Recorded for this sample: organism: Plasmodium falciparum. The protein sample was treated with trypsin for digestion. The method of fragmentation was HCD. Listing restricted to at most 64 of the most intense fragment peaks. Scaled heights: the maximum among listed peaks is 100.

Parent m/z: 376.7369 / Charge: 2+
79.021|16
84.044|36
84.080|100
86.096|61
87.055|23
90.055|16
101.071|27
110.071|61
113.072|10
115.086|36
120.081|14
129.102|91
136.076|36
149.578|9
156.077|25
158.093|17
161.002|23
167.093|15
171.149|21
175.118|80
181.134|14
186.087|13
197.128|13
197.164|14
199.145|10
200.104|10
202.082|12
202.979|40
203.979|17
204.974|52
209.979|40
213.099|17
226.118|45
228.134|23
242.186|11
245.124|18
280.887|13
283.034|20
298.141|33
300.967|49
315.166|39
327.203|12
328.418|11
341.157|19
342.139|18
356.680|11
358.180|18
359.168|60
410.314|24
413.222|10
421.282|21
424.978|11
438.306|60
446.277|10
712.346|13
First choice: KIPVPQA
Confidence: fair
Observed mass: 751.459 Da
Peak assignments:
mz,ion
84.044,Imm-Q-17
84.080,Imm-K-17
86.096,Imm-L/I
90.055,y1
101.071,Imm-Q
200.104,y2-18
242.186,b2
298.141,y3-17
315.166,y3
410.314,a4
421.282,b4-17
438.306,b4